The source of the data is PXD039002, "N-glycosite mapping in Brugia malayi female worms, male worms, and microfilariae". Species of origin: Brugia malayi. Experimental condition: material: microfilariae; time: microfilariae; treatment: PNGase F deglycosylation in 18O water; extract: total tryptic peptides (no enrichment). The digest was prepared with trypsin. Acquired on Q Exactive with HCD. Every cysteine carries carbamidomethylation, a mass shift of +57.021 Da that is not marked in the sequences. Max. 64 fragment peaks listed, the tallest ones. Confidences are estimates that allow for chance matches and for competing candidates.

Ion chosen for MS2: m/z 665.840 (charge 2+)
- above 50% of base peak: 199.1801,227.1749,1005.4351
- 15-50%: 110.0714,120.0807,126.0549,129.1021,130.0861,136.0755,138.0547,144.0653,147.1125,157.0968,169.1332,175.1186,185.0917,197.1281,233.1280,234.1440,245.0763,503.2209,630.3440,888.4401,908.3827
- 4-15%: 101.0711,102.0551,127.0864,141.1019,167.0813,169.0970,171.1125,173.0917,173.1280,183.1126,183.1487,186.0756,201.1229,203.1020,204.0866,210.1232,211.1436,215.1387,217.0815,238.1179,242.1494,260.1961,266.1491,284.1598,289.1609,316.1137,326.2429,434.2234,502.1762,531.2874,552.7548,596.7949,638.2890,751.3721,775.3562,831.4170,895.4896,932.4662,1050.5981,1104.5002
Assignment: LLVPSSDDDELK (90%)
Mods: none | Elemental formula: C57H95N13O23 | Calculated monoisotopic mass: 1329.6664 Da | Intensity explained: 41% | Bond coverage: 5 of 11 | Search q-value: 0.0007 | Source protein: BMA-ASD-2 (bma-asd-2, A0A0K0JKU9) | Neutral mass: 1329.665 Da
Ion assignments: y1 147.1125, y2 260.1961, y8 908.3827, y9 1005.4351, y9(2+) 503.2209, y10 1104.5002, y10(2+) 552.7548, b2 227.1749, b3 326.2429, y1-H2O 129.1021, y1-NH3 130.0861, a2 199.1801, VPS-H2O internal 266.1491, VPS internal 284.1598, PSSDD internal 502.1762, E immonium 102.0551
Likely co-fragmented peptide: VTTAIDEAPYTNSPVAESK [z=3] - b2 201.1229, y2 234.1440, y4 434.2234, y6 630.3440, y8 831.4170, y9 932.4662